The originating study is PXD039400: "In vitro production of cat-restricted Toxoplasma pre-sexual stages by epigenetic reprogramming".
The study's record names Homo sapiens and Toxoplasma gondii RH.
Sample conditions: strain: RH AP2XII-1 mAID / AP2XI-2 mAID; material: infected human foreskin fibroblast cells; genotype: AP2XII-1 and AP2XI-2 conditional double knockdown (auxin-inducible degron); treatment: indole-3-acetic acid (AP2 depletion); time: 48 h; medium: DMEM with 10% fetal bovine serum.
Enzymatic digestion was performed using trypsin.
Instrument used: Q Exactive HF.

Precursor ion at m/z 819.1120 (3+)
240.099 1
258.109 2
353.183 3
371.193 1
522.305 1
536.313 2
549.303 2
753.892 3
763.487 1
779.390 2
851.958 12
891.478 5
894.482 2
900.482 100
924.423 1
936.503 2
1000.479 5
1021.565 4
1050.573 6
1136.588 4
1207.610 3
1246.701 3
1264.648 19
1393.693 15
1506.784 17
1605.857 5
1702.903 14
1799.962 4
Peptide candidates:
#1 EQLLTAPPVLEGADEELKSFLR - very strong
Modified residues: none | Chemical formula: C110H179N27O36 | Error: +5.5 ppm | Explained intensity: 90% | Protein's organism: Toxoplasma gondii | Neutral mass: 2454.314 Da
Labelled peaks:
m/z 522.305: y4
m/z 763.487: y6
m/z 1021.565: y8
m/z 1136.588: y9
m/z 1207.610: y10
m/z 1264.648: y11
m/z 1393.693: y12
m/z 1506.784: y13
m/z 753.892: y13++
m/z 1605.857: y14
m/z 1702.903: y15
m/z 851.958: y15++
m/z 1799.962: y16
m/z 900.482: y16++
m/z 258.109: b2
m/z 371.193: b3
m/z 891.478: y16-H2O++
m/z 240.099: b2-H2O
m/z 353.183: b3-H2O